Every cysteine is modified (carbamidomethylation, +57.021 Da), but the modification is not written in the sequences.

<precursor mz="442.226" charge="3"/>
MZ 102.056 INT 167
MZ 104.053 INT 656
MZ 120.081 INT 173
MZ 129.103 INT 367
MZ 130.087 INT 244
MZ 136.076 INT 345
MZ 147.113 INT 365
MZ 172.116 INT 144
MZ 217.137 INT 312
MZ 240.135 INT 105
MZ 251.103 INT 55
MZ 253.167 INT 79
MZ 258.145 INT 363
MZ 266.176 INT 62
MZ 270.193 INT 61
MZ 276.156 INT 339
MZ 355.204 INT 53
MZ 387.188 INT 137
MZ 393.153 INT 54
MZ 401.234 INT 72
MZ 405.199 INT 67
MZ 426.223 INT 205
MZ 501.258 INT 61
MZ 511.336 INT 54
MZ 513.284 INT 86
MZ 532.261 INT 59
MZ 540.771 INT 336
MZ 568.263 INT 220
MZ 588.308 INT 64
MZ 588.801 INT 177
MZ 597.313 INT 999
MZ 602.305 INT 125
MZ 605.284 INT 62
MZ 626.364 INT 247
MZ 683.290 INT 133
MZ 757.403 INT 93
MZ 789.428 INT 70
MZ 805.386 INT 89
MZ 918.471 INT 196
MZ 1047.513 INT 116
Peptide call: MLRLQDYEEK
Reliability: almost certain
Chemical formula: C57H93N15O19S
Calculated monoisotopic mass: 1323.6493 Da
Protein: Ezrin (EZR, P15311)
Position in protein: 348-357
Order not shown by the fragments: L4-Q5
Ions assigned: immonium E (102.056) | immonium M (104.053) | y1-H2O (129.103) | y1-NH3 (130.087) | immonium Y (136.076) | y1 (147.113) | a2 (217.137) | y2-H2O (258.145) | int LR (270.193) | y2 (276.156) | y3-H2O (387.188) | b3 (401.234) | y3 (405.199) | int LRLQ (511.336) | y8-NH3++ (532.261) | y8++ (540.771) | y4 (568.263) | y9-H2O++ (588.308) | y9-NH3++ (588.801) | y9++ (597.313) | y5 (683.290) | b6 (757.403)

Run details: Source species: Homo sapiens. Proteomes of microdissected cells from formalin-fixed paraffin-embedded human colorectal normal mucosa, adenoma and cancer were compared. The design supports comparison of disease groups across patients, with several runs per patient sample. Recorded for this sample: material: colorectal tissue, microdissected cells (FFPE); clinical group: adenoma. Fragmentation mode: HCD.